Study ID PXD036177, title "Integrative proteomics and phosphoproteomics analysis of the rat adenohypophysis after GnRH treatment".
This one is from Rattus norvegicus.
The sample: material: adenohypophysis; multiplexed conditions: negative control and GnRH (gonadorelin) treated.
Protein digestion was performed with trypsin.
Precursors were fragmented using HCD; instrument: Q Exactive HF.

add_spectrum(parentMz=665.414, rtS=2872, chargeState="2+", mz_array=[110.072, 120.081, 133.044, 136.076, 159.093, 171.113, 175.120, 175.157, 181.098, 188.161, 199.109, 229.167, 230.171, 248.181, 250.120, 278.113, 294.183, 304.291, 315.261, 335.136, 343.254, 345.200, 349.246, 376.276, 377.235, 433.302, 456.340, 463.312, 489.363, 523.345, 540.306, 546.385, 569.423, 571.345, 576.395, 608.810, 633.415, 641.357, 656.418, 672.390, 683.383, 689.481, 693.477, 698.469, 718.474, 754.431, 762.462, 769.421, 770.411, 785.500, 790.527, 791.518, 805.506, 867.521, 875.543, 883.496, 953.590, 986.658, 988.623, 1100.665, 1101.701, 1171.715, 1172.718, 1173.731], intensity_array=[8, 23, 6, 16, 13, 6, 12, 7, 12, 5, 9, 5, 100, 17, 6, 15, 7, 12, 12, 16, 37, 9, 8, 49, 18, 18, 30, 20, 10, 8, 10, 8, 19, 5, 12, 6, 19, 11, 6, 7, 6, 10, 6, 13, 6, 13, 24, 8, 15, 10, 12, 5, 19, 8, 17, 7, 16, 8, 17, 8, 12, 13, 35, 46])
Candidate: [TMT6plex]-FYTLLSK[TMT6plex] (prob. 0.99)
PTMs: a TMT 6/10/11-plex tag on the N-terminus and a TMT 6/10/11-plex tag on K7 | Chemical formula: C59[13C]8H106N10[15N]2O15 | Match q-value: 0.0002 | Protein's organism: Rattus norvegicus | Order not fixed by the main ion series: none
Peak identities: {"376.276": "y1", "463.312": "y2", "576.395": "y3", "689.481": "y4", "790.527": "y5", "953.590": "y6", "377.235": "b1", "540.306": "b2", "641.357": "b3", "754.431": "b4", "867.521": "b5", "349.246": "a1", "656.418": "parent-H2O²⁺", "120.081": "F immonium", "136.076": "Y immonium", "230.171": "whole tag"}
Further peaks fit a co-eluting peptide: [TMT6plex]-LLIESLGK[TMT6plex]/2 at m/z 665.94, with y2 433.302, b2 456.340, y3 546.385, b3 569.423, y4 633.415, b4 698.469, y5 762.462, b5 785.500, y6 875.543, y7 988.623